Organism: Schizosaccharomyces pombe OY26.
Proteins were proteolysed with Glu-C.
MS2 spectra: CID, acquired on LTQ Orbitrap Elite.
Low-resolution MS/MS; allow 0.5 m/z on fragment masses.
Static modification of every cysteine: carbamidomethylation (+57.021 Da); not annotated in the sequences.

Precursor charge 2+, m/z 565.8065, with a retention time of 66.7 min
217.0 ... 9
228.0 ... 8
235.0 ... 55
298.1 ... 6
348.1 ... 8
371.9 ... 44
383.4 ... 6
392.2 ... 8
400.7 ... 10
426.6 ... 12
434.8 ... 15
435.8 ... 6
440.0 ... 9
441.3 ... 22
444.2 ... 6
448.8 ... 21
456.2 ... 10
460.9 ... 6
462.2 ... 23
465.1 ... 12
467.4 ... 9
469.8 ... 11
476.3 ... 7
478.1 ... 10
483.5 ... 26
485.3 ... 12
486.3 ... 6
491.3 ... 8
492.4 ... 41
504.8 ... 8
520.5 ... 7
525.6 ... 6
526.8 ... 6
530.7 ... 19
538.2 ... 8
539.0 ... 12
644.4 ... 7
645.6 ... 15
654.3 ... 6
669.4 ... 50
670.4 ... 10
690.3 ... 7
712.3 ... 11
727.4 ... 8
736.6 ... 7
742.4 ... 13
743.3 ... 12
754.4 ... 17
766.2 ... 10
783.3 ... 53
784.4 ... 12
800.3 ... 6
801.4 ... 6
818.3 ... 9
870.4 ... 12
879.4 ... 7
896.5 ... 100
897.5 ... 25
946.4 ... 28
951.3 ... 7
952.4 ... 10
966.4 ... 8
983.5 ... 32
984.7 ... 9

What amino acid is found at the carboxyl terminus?
Glutamate [E].

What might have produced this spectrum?
AIKGADLNLSE
ID confidence: 0.99
Other candidates: n/a

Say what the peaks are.
y2 (235.0), y3 (348.1), y4 (462.2), y6 (690.3), y8 (818.3), y9 (946.4), b5 (441.3), b7 (669.4), b8 (783.3), b8++ (392.2), b9 (896.5), b10 (983.5), b10++ (492.4), y4-H2O (444.2), y8-H2O (800.3), y8-NH3 (801.4), b6-H2O (538.2), b9-NH3 (879.4), b10-NH3 (966.4), b7 isotope (670.4), b8 isotope (784.4), b9 isotope (897.5)